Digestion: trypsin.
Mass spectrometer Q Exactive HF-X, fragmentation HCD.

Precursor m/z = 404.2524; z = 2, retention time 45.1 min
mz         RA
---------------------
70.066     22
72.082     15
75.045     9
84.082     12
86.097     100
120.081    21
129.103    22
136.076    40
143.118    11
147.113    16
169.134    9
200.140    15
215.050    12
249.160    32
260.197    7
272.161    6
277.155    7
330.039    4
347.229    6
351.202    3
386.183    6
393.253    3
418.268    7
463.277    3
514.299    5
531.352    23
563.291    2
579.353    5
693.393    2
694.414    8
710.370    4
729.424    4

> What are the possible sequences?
{"LYLASIK": 0.95}

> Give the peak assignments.
86.10 imm L/I | 136.08 imm Y | 249.16 a2 | 531.35 y5 | 129.10 y1-H2O | 147.11 y1 | 84.08 imm K-NH3 | 694.41 y6 | 418.27 y4 | 277.16 b2 | 260.20 y2 | 272.16 internal-LAS | 347.23 y3

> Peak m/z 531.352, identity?
What appears at m/z 531.352 is y5, namely the last 5 residues (LASIK), charge 1+.

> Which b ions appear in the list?
b2.